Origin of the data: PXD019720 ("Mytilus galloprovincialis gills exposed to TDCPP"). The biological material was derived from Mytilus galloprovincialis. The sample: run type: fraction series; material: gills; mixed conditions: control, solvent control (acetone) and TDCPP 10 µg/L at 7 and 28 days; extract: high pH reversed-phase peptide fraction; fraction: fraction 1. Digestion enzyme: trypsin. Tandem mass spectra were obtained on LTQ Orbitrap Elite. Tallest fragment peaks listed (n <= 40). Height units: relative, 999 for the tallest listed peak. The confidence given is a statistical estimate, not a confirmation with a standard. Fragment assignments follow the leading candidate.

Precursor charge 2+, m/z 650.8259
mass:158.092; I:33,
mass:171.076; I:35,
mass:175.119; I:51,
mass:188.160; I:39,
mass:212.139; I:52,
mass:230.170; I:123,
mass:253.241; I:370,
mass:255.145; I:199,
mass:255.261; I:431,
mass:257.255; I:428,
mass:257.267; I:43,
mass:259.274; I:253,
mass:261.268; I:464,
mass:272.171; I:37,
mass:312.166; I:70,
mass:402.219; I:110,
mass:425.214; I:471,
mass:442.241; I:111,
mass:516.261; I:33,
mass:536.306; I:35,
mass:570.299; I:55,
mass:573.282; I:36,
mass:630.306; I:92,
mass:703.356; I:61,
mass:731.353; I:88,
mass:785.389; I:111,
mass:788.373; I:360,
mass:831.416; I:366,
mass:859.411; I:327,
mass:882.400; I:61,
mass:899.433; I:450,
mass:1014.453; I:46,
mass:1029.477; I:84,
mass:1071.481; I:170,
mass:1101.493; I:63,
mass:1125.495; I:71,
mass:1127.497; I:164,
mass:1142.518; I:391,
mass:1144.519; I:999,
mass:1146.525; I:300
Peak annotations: {"y1+": 175.119, "y2+": 272.171, "y4+": 442.241, "y6+": 570.299, "y9+": 785.389, "y10+": 899.433, "y11+": 1014.453, "b2+": 402.219, "b3+": 516.261, "b4+": 573.282, "b5+": 630.306, "b6+": 731.353, "b7+": 788.373, "b8+": 859.411, "b10+": 1029.477, "y1-NH3+": 158.092, "y2-NH3+": 255.145, "y3-NH3+": 312.166, "y4-NH3+": 425.214, "y10-NH3+": 882.400, "a6+": 703.356, "a8+": 831.416, "intact tag": 230.170}
Matches: {"[+229.1629]-GDNGGTGAP[+15.9949]GPR": "75%", "something unlisted": "25%"}
Measured neutral mass: 1299.637 Da